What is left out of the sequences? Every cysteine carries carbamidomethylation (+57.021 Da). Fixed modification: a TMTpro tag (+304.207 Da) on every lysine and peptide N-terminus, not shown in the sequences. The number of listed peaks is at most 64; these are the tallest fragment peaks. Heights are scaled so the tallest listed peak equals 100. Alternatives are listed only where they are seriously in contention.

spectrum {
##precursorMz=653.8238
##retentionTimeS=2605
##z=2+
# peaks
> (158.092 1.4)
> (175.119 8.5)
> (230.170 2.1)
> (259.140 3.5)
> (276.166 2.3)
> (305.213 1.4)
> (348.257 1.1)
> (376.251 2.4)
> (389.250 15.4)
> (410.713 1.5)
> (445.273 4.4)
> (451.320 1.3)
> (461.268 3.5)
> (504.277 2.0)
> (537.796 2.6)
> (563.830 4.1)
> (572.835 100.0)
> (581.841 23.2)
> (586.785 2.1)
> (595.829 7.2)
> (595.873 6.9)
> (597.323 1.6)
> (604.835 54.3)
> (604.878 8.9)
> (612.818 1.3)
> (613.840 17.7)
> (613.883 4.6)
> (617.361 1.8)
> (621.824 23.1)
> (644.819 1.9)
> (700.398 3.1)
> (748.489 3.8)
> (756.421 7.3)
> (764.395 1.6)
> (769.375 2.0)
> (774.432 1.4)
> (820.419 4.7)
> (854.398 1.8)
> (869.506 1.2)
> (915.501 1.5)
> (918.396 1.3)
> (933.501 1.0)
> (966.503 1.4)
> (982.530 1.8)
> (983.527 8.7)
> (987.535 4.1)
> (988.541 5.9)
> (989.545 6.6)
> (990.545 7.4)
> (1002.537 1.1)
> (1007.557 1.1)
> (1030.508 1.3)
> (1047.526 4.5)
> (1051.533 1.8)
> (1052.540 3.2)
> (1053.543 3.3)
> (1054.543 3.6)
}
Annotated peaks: 175.119 [y1] | 276.166 [y2] | 389.250 [y3] | 504.277 [y4] | 617.361 [y5] | 764.395 [y6] | 376.251 [b1] | 918.396 [b5] | 158.092 [y1-NH3] | 259.140 [y2-NH3] | 700.398 [y6-CH4SO] | 445.273 [b2-H3PO4] | 820.419 [b5-H3PO4] | 854.398 [b5-CH4SO] | 933.501 [b6-H3PO4] | 348.257 [a1] | 604.835 [precursor-H3PO4(2+)] | 621.824 [precursor-CH4SO(2+)] | 644.819 [precursor-H2O(2+)] | 305.213 [whole tag]
Peptide call: AS(ph)M(ox)LDITR
Chance of being right: 99%
PTMs: phosphorylation on S2 and oxidation on M3
Molecular formula: C45[13C]7H93N12[15N]2O20PS
Explained intensity: 34%
Bond coverage: 7 of 7

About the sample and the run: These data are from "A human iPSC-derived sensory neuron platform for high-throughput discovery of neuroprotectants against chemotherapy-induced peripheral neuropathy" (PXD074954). Sample: Homo sapiens. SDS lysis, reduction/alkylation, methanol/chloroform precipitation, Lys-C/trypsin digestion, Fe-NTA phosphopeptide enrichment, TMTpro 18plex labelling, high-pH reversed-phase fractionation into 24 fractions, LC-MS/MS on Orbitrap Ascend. Conditions of this sample: run type: fraction series; extract: Fe-NTA phosphopeptide enrichment; fraction: 10. The proteins were cleaved with trypsin. The fragmentation method was HCD, and the measurements were made on Orbitrap Ascend.